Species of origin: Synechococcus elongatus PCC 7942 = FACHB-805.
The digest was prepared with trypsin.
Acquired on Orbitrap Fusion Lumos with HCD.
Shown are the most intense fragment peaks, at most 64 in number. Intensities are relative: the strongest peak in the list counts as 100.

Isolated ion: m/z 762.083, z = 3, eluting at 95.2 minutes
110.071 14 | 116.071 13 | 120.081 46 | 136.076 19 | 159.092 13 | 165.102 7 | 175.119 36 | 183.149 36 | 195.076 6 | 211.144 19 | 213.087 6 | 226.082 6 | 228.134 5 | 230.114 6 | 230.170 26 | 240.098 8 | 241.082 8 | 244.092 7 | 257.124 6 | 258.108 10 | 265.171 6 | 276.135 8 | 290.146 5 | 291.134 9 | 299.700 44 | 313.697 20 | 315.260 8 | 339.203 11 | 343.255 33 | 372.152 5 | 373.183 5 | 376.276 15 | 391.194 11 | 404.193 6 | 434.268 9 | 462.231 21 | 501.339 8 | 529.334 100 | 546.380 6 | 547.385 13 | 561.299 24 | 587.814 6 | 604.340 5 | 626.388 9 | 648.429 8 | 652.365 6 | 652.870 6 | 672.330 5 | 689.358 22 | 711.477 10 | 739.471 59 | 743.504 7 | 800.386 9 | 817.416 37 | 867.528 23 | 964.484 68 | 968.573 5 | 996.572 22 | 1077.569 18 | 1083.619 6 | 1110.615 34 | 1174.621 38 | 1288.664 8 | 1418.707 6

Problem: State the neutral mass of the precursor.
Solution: 2283.227 Da, found by subtracting 1.00728 from the m/z and multiplying the difference by 3.

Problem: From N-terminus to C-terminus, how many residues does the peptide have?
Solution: 17 residues in total.

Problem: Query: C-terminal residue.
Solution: R (arginine).

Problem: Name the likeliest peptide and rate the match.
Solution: (tmt)-LWPLQENPLFQQVATDR - near certain

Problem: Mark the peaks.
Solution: 175.119: y1 | 290.146: y2 | 391.194: y3 | 462.231: y4 | 561.299: y5 | 689.358: y6 | 817.416: y7 | 964.484: y8 | 1077.569: y9 | 1174.621: y10 | 587.814: y10²⁺ | 1288.664: y11 | 343.255: b1 | 529.334: b2 | 626.388: b3 | 739.471: b4 | 867.528: b5 | 996.572: b6 | 1110.615: b7 | 373.183: y3-H2O | 672.330: y6-NH3 | 800.386: y7-NH3 | 315.260: a1 | 501.339: a2 | 711.477: a4 | 968.573: a6 | 183.149: PL-CO internal | 211.144: PL internal | 226.082: EN-H2O internal | 228.134: QV internal | 230.114: QE-CO internal | 240.098: QE-H2O internal | 244.092: EN internal | 257.124: QQ internal | 258.108: QE internal | 276.135: FQ internal | 339.203: PLQ internal | 372.152: QEN internal | 404.193: FQQ internal | 120.081: F immonium | 159.092: W immonium | 230.170: tag ion

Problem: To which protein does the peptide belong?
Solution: histidine kinase (Synpcc7942_2282, Q31KV7), residues 294 to 310 (other genes whose proteins hold it: 1).

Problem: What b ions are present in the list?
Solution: b1, b2, b3, b4, b5, b6 and b7.

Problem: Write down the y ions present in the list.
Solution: y1, y2, y3, y4, y5, y6, y7, y8, y9, y10 and y11.

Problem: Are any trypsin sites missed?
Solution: No.